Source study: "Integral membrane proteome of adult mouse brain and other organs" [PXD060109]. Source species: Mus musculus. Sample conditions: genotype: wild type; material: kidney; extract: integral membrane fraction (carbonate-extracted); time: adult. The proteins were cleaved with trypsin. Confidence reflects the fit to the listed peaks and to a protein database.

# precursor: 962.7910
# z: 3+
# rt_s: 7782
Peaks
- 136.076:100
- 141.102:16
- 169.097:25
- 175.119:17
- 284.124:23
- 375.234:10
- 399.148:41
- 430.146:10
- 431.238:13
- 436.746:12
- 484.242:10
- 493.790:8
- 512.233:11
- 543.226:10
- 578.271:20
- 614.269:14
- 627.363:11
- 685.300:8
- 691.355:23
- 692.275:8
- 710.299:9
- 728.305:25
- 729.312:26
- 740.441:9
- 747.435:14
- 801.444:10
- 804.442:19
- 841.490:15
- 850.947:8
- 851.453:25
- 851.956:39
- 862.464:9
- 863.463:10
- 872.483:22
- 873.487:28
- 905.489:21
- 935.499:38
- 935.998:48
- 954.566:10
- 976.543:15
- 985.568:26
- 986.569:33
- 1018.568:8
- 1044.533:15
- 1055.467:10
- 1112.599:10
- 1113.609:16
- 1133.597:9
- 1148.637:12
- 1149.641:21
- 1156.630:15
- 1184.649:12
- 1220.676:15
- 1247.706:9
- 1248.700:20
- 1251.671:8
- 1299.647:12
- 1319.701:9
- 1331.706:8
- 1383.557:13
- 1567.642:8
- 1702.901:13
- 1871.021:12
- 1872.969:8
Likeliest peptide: GDSGLSHSDNSYYLAVSDLTLLM[+15.9949]QQR (fairly high)
Modified residues: oxidation on M23
Chemical formula: C122H192N34O45S
Calculated monoisotopic mass: 2885.3502 Da
Matched intensity: 29%
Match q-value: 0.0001
Taxon: Mus musculus
Order taken from the database: G1-Y13, L14-A15, V16-S17
Labelled peaks: 136.076 Imm-Y, 691.355 y(5), 905.489 y(7), 578.271 y(4), 804.442 y(6), 175.119 y(1), 841.490 y(7)-CH4SO, 1156.630 y(10)-CH4SO, 431.238 y(3), 1383.557 b(13), 954.566 y(8)-CH4SO, 740.441 y(6)-CH4SO, 1319.701 y(11), 1133.597 y(9), 692.275 b(13) 2+, 1018.568 y(8), 1567.642 b(15)
Likely also present: KGSITSVQAIYVPADDLTDPAPATTFAHLDATTVLSR (4+), giving 375.234 y(3), 747.435 y(7), 801.444 b(8), 862.464 y(8), 872.483 b(9), 985.568 b(10), 1112.599 y(10), 1148.637 b(11), 1247.706 b(12)